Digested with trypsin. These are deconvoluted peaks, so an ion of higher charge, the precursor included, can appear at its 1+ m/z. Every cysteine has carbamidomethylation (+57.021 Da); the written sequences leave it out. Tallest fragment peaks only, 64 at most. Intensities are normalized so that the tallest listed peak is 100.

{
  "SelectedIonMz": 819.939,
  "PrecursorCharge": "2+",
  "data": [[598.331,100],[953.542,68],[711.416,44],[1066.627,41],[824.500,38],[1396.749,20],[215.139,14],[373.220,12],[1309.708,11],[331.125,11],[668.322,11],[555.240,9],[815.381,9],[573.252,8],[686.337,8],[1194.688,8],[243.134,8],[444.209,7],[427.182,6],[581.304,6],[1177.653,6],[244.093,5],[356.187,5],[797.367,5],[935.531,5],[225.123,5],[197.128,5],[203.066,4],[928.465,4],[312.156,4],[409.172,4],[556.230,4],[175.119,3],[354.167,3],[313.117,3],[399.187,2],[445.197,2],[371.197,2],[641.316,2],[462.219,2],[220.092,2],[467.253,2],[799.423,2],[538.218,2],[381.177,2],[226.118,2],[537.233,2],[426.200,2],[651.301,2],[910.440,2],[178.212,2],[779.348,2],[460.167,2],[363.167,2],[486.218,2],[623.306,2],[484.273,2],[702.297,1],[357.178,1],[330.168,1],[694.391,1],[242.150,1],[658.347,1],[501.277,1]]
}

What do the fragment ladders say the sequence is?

Since the precursor at m/z 819.939 has charge 2+, its neutral mass is 1637.863 Da.

y ladder, read from the C-terminal end, beginning with water plus a proton (19.018):
y1 175.119: +156.101 = R
y3 373.220: +198.101 = maybe P + T; order not shown
y4 501.277: +128.057 = Q
y5 598.331: +97.054 = P
y6 711.416: +113.085 = L/I
y7 824.500: +113.084 = L/I
y8 953.542: +129.042 = E
y9 1066.627: +113.085 = L/I
y10 1194.688: +128.061 = Q
y11 1309.708: +115.020 = D
y12 1396.749: +87.041 = S
The gap from the last y ion to the whole peptide (MH+) is 242.12, which corresponds to maybe E + L/I, or K + N; order not shown

The b series is read from the N-terminus and starts from a proton (1.007):
b2 243.134: +242.127 = maybe E + L/I, or K + N; order not shown
b3 330.168: +87.034 = S
b4 445.197: +115.029 = D
b5 573.252: +128.055 = Q
b6 686.337: +113.085 = L/I
b7 815.381: +129.044 = E
b8 928.465: +113.084 = L/I

What the steps support is [gap 242.127]SDQLELLPQ[gap 198.101]R; they leave the rest open. Leu and Ile weigh the same, so both are written L.

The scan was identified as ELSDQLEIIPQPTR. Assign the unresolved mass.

EL accounts for the 242.127 gap (calc. 242.127).
PT accounts for the 198.101 gap (calc. 198.100).
Total: 1637.862 Da calculated, 1637.863 Da from the precursor.

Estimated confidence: 99%
Labelled peaks: y1 = 175.119 | internal SD = 203.066 | a2 = 215.139 | b2-18 = 225.123 | internal PQ = 226.118 | internal QL = 242.150 | b2 = 243.134 | internal DQ = 244.093 | b3-18 = 312.156 | internal SDQ-18 = 313.117 | b3 = 330.168 | internal SDQ = 331.125 | internal DQL = 357.178 | y3 = 373.220 | b4-18 = 427.182 | internal LSDQ = 444.209 | b4 = 445.197 | internal DQLE = 486.218 | y4 = 501.277 | b5-18 = 555.240 | b5-17 = 556.230 | b5 = 573.252 | y5-17 = 581.304 | y5 = 598.331 | b6-18 = 668.322 | b6 = 686.337 | y6-17 = 694.391 | y6 = 711.416 | b7-18 = 797.367 | b7 = 815.381 | y7 = 824.500 | b8 = 928.465 | y8-18 = 935.531 | y8 = 953.542 | y9 = 1066.627 | y10-17 = 1177.653 | y10 = 1194.688 | y11 = 1309.708 | y12 = 1396.749